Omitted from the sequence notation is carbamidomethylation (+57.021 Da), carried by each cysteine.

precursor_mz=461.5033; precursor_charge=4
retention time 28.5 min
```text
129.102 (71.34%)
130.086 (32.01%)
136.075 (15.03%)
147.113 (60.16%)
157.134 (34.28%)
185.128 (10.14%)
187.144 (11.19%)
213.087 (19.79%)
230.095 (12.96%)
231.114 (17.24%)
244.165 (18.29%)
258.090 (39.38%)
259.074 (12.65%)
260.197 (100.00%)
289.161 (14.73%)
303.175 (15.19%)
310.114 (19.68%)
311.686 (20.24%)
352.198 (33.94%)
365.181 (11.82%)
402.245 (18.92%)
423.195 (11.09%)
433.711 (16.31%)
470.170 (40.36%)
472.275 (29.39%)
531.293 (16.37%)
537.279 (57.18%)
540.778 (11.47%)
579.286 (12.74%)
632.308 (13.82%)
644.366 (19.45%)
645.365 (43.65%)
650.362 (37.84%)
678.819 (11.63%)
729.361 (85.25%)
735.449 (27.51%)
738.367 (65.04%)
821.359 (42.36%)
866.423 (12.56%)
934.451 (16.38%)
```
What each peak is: 147.113 = y1 +K; 260.197 = y2 +I; 472.275 = y4 +PD; 632.308 = y5 +C; 729.361 = y6 +P; 365.181 = y6^2; 866.423 = y7 +H; 433.711 = y7^2; 540.778 = y9^2 +TI; 537.279 = b5; 650.362 = b6 +I; 129.102 = y1-H2O; 130.086 = y1-NH3; 213.087 = int. PD; 230.095 = int. PC-CO; 258.090 = int. PC; 310.114 = int. HGD; 352.198 = int. TIH; 423.195 = int. HGDI; 470.170 = int. PCPD
Candidate: VKHGDIITIHPCPDIK (0.99)
Elemental formula: C82H135N23O23S
Precursor error: +1.0 ppm
Matched intensity: 62%
Backbone bonds with an ion: 9 of 15
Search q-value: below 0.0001
Precursor neutral mass: 1841.984 Da
Order not shown by the fragments: V1-D5, T8-I9, P13-D14

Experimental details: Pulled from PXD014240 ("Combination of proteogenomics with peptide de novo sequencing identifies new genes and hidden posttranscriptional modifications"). Sample source (organism): Sordaria macrospora. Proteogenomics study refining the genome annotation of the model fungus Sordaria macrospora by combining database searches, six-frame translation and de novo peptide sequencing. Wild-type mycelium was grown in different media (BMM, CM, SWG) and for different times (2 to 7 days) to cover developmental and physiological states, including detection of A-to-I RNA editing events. Experimental condition: strain: R19027 (wild type); genotype: wild type; genome: PRJNA391581; material: mycelium; time: 7 days; medium: BMM liquid medium; method: trypsin digestion, pH 8. Proteolysis was carried out with trypsin.